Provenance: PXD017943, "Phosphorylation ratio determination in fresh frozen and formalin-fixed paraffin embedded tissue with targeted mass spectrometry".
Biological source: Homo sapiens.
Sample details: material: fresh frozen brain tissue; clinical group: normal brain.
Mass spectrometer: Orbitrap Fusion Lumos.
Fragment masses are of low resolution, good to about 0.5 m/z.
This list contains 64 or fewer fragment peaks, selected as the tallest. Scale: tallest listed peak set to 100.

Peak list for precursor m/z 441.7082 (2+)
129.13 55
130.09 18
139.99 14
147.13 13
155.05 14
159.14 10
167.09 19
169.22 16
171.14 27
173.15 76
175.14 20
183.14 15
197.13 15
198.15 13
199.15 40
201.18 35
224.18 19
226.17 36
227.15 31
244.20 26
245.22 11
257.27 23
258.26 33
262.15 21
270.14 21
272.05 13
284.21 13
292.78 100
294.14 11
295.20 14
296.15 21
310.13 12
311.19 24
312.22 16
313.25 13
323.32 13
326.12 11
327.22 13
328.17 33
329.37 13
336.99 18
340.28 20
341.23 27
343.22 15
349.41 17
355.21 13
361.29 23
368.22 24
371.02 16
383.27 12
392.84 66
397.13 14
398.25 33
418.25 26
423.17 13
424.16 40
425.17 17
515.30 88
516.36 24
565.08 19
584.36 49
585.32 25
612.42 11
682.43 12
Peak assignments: [(292.78, "y6-98^2+"), (515.30, "y5"), (173.15, "a2"), (392.84, "precursor-98^2+"), (584.36, "y6-98"), (201.18, "b2"), (398.25, "y7^2+"), (258.26, "y5^2+"), (244.20, "y2-18"), (418.25, "y4"), (585.32, "y6-98 M+1"), (368.22, "b3"), (516.36, "y5 M+1"), (361.29, "y3"), (270.14, "b3-98"), (262.15, "y2"), (175.14, "y1"), (343.22, "y3-18"), (183.14, "b2-18"), (682.43, "y6")]
Sequence: SLS[Phospho]PGVSR
Confidence: 90%
Elemental formula: C33H60N11O15P; Mass error: +1.2 ppm